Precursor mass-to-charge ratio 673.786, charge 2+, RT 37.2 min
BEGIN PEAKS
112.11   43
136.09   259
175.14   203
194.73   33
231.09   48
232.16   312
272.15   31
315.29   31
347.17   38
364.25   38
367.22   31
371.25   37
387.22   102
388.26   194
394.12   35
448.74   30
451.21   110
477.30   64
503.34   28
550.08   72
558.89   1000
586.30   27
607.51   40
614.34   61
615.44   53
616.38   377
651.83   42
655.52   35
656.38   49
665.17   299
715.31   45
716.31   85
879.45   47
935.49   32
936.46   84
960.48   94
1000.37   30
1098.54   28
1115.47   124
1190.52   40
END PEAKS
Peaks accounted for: none made
Candidate: unidentified

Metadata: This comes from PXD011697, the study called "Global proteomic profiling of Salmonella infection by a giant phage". The biological material was derived from Salmonella phage SPN3US. The sample: material: cells; medium: M9CA medium with glucose. The peptides come from proteins digested with trypsin. Spectrometer: Orbitrap Fusion Lumos. Low-resolution MS/MS; allow 0.5 m/z on fragment masses.